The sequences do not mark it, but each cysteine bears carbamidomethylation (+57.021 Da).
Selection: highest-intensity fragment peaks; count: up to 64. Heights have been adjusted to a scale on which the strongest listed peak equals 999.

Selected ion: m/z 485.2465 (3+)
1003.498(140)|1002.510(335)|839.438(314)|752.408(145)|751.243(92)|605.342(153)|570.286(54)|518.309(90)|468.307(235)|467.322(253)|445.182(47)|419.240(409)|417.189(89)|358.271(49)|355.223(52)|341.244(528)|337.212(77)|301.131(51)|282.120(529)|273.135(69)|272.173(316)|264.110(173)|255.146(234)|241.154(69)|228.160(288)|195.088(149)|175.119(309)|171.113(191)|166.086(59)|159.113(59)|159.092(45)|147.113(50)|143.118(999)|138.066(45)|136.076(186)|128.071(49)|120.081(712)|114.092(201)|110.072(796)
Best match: AVSGHYSFSVFPR
Confidence: 99%
Formula: C68H96N18O18
Theoretical neutral mass: 1452.7150 Da
Error: +1.8 ppm
Bonds covered: 10 of 12
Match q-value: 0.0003
Stretches of unproven order: A1-V2, S3-G4
Peaks accounted for: {"Imm-H": 110.072, "Imm-F": 120.081, "Imm-Y": 136.076, "a2": 143.118, "b2": 171.113, "y1": 175.119, "int GH": 195.088, "y2-NH3": 255.146, "int SGH-H2O": 264.110, "y2": 272.173, "int HY-CO": 273.135, "int SGH": 282.120, "int HY": 301.131, "y3": 419.240, "int SGHY": 445.182, "y4": 518.309, "y9^2": 570.286, "y5": 605.342, "y6": 752.408, "y7": 839.438, "y8": 1002.510}

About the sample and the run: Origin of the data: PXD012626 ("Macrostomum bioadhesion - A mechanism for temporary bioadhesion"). Source species: Macrostomum lignano. Conditions of this sample: strain: DV1; material: tail tissue; extract: deglycosylated. Protein digestion was performed with trypsin. Acquisition: HCD on Q Exactive.